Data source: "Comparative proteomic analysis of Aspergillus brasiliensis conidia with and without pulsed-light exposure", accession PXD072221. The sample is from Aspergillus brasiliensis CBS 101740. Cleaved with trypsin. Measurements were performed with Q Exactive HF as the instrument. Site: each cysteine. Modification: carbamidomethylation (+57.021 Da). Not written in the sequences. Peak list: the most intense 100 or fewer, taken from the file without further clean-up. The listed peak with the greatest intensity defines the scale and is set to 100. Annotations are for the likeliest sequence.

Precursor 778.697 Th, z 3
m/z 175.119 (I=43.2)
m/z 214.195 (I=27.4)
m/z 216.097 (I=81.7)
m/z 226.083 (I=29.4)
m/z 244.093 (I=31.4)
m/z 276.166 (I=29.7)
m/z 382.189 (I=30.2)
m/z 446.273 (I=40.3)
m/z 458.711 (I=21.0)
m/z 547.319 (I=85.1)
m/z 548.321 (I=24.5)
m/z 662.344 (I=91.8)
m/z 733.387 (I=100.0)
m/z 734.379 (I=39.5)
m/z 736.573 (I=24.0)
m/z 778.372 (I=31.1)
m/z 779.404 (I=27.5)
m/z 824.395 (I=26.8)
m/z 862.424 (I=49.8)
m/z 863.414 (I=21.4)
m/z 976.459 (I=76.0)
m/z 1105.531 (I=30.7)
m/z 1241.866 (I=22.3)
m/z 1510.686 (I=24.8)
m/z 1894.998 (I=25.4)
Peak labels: 175.119 is y1, 216.097 is b2, 226.083 is internal-EN-H2O, 244.093 is internal-EN, 276.166 is y2, 382.189 is internal-PFH, 446.273 is y4, 547.319 is y5, 548.321 is y5 isotope, 662.344 is y6, 733.387 is y7, 824.395 is b7, 862.424 is y8, 976.459 is y9, 1105.531 is y10, 1510.686 is y14
Leading candidate: TNNPFHIFNGSENEADTGITR
Match probability: 0.99
Monoisotopic mass: 2333.0673 Da; Bonds covered: 11 of 20; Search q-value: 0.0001; Protein: Protein transport protein SEC31 (ASPBRDRAFT_39048, A0A1L9UYA8); Location: 538-558; Observed mass: 2333.069 Da